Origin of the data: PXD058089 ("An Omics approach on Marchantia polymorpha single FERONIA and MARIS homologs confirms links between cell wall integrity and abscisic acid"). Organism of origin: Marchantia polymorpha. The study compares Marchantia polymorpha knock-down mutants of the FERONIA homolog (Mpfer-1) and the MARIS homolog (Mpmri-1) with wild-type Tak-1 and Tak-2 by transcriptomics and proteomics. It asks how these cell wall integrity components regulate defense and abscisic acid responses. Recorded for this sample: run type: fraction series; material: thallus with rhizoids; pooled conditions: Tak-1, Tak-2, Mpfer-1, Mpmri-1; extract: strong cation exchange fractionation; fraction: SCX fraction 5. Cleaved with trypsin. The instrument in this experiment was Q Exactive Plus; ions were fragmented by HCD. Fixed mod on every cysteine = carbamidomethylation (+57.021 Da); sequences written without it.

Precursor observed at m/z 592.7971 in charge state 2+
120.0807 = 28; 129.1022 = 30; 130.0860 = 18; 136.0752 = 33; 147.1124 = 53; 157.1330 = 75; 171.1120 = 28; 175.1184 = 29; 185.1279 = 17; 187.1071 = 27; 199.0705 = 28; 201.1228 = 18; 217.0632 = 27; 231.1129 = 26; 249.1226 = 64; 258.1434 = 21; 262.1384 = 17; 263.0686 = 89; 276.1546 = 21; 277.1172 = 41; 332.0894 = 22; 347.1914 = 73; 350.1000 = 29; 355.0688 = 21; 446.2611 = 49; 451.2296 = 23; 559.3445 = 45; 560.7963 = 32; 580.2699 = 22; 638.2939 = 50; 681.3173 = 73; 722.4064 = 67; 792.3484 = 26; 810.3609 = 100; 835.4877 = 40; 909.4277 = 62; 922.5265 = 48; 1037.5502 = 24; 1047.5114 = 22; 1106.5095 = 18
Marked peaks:
129.1022  y1-18
130.0860  y1-17
136.0752  Y immonium
147.1124  y1
171.1120  internal-VA
199.0705  b2-64
201.1228  internal-SL
258.1434  y2-18
263.0686  b2
276.1546  y2
332.0894  b3-18
347.1914  y3
350.1000  b3
446.2611  y4
559.3445  y5
560.7963  p-64(2+)
722.4064  y6
835.4877  y7
909.4277  b8
922.5265  y8
1037.5502  y9
Best hit: M(ox)DSLYLVAEK (near certain)
Mods: oxidation on M1
Elemental formula: C52H85N11O18S
Calculated monoisotopic mass: 1183.5795 Da
Share of listed intensity explained: 54%
Cleavages seen: 9 of 9
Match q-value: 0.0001
Order not fixed by the main ion series: none